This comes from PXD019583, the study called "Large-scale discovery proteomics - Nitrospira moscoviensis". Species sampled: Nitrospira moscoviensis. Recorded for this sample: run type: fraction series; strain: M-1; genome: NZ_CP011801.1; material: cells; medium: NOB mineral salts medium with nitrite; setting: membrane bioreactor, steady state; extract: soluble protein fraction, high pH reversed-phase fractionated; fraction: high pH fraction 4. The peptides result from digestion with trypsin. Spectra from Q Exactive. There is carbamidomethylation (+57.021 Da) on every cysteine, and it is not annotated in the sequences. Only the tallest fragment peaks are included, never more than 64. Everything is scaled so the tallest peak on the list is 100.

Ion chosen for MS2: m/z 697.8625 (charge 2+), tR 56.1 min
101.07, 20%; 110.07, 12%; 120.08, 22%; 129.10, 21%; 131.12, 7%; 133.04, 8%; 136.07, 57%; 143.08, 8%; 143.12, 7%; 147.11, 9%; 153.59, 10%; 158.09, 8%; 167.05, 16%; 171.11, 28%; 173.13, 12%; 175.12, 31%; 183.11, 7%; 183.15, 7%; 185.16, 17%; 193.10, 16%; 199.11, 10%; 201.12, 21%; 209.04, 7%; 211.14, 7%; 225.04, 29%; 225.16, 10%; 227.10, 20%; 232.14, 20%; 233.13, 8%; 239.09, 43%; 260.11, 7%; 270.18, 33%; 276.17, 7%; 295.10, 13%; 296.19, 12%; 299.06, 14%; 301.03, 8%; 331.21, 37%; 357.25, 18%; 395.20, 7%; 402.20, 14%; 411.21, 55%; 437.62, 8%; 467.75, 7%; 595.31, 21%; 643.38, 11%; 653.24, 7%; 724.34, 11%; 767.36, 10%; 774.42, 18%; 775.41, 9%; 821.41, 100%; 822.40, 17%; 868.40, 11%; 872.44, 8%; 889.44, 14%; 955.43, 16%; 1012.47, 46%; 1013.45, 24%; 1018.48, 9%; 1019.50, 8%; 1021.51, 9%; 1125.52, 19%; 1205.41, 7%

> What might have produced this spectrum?
* IGVLGSTSAYDVGR (secure, 99%)

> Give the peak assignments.
136.07 (Imm-Y), 1012.47 (y_10), 331.21 (y_3), 270.18 (b_3), 175.12 (y_1), 171.11 (b_2), 232.14 (y_2), 955.43 (y_9), 868.40 (y_8), 767.36 (y_7), 158.09 (y_1-NH3), 143.12 (a_2)